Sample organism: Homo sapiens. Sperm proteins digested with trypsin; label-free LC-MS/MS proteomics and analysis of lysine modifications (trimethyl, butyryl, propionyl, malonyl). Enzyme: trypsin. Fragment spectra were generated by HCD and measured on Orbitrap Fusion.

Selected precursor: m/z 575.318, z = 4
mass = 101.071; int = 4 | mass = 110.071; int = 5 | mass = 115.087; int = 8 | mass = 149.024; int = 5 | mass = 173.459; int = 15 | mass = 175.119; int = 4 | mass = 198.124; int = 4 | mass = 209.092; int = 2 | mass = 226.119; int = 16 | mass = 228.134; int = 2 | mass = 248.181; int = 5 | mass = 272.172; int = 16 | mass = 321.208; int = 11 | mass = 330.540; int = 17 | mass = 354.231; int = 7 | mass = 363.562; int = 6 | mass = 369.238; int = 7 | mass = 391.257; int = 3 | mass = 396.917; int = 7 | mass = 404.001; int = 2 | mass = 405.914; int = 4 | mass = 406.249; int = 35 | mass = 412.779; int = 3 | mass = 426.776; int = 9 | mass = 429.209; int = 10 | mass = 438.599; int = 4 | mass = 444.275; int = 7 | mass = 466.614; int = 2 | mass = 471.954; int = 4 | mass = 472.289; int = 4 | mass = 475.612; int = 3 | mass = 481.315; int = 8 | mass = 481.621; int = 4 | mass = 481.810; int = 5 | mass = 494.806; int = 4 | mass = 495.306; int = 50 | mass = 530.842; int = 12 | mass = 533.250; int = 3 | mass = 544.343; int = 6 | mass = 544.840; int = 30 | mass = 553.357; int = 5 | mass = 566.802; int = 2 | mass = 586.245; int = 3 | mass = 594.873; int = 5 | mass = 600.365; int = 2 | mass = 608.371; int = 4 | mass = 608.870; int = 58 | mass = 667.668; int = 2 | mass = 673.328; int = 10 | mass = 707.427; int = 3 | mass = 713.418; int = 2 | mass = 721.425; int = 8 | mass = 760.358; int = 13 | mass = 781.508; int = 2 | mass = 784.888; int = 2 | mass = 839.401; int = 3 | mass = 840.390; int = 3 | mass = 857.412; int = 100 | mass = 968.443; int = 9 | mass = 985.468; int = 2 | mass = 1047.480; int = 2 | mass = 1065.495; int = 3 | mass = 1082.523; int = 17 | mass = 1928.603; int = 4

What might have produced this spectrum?
[+229.1629]-K[+229.1629]GHAHVQPQPSGSQEPR 99%

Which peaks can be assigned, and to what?
175.119: y1, 272.172: y2, 673.328: y6, 760.358: y7, 857.412: y8, 429.209: y8++, 985.468: y9, 1082.523: y10, 781.508: b3, 391.257: b3++, 426.776: b4++, 495.306: b5++, 330.540: b5+++, 544.840: b6++, 363.562: b6+++, 608.870: b7++, 406.249: b7+++, 438.599: b8+++, 721.425: b9++, 839.401: y8-H2O, 840.390: y8-NH3, 968.443: y9-NH3, 1065.495: y10-NH3, 533.250: y10-NH3++, 198.124: int(QP-CO), 226.119: int(QP), 228.134: int(VQ), 586.245: int(PSGSQE), 101.071: immonium Q, 110.071: immonium H